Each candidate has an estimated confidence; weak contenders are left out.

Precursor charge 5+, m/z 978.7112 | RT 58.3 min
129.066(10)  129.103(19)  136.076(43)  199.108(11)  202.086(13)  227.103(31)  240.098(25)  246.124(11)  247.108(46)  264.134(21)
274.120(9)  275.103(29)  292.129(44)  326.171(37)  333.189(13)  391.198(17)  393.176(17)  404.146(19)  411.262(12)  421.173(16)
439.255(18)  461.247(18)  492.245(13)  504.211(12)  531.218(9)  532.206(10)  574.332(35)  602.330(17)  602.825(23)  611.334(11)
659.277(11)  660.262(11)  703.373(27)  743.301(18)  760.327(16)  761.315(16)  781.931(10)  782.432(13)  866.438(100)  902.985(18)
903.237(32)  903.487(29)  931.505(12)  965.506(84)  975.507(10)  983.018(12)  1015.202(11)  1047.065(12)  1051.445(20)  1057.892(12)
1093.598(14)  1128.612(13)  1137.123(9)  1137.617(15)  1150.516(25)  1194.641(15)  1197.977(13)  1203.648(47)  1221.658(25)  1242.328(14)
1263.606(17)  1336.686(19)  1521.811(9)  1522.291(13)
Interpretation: QYEQQTYQVIPEVIKNFIQYFHKTVSDLIDQKVYELQASR
Confidence: 90%
Modified residues: none; Chemical formula: C224H342N56O67; Mass error: +2.5 ppm; Matched intensity: 71%; Cleavages seen: 15 of 39; Source protein: Eukaryotic translation initiation factor 3 subunit L (EIF3L, Q9Y262); Location: 39-78; Taxon: Homo sapiens; Observed mass: 4888.520 Da; Order not fixed by the main ion series: Q1-Y2, Q4-I10, P11-H22, T24-D27, A38-R40
Fragment matches:
Y immonium 136.076
internal PE-CO 199.108
internal PE 227.103
a2 264.134
b2-H2O 274.120
b2-NH3 275.103
b2 292.129
internal PEV 326.171
y3 333.189
internal YQV 391.198
a3 393.176
b3-NH3 404.146
b3 421.173
internal VIPE 439.255
y4 461.247
internal TYQV 492.245
b4-H2O 531.218
b4-NH3 532.206
y5 574.332
y10-H2O(2+) 602.330
y10-NH3(2+) 602.825
y10(2+) 611.334
b5-H2O 659.277
b5-NH3 660.262
y6 703.373
b6-H2O 760.327
b6-NH3 761.315
y13(2+) 781.931
y13(2+) M+1 782.432
y7 866.438
y8 965.506
y17(2+) 983.018
y18(2+) 1047.065
b8-H2O 1051.445
y9 1093.598
b9-H2O 1150.516
y30(3+) 1203.648
y10 1221.658
b10-H2O 1263.606
y11 1336.686

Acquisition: The sample analysed here came from Homo sapiens. The peptides come from proteins digested with trypsin. Dissociation method: HCD.